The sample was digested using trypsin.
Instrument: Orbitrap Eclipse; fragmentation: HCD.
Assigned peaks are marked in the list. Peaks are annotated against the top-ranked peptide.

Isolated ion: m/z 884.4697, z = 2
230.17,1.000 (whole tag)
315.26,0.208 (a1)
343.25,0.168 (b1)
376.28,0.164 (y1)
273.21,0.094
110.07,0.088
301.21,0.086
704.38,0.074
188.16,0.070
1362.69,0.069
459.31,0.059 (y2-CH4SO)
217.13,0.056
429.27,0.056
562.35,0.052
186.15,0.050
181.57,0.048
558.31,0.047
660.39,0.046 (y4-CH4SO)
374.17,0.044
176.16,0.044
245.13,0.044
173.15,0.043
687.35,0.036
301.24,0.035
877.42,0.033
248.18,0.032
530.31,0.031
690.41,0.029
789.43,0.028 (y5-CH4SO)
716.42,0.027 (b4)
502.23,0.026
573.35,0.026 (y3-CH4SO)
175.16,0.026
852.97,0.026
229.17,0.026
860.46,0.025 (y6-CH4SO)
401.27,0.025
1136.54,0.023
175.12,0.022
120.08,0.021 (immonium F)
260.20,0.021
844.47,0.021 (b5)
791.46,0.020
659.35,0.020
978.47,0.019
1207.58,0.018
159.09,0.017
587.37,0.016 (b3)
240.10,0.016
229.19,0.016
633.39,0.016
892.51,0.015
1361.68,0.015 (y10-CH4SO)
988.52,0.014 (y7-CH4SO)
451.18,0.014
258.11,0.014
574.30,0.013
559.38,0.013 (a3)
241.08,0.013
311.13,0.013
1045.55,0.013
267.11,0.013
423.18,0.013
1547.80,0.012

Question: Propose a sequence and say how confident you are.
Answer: (+229.16)-LPFEQAESNM(+15.99)K(+229.16)
Estimated confidence: very strong
Close rivals: none

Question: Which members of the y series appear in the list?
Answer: y1.

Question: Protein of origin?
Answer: Vacuolar protein sorting-associated protein 11 homolog (Vps11, Q91W86), residues 536 to 546.